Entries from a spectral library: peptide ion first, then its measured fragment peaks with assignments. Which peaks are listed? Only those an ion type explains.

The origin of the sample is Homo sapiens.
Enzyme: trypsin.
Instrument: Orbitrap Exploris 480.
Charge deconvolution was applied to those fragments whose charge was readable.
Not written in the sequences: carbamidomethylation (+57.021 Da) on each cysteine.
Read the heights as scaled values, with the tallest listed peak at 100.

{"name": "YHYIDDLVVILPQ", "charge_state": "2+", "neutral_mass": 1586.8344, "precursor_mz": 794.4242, "peak_list": [[147.08, 10, "y1+"], [227.10, 3, "y2-NH3+"], [244.13, 100, "y2+"], [301.13, 2, "b2+"], [357.21, 11, "y3+"], [464.19, 2, "b3+"], [577.28, 2, "b4+"], [692.30, 1, "b5+"], [807.33, 3, "b6+"], [892.41, 1, "a7+"], [920.41, 13, "b7+"], [991.48, 3, "a8+"], [1019.48, 39, "b8+"], [1090.56, 2, "a9+"], [1118.55, 44, "b9+"], [1203.64, 2, "a10+"], [1231.63, 38, "b10+"], [1344.72, 29, "b11+"]]}
Confidence: confident, 99%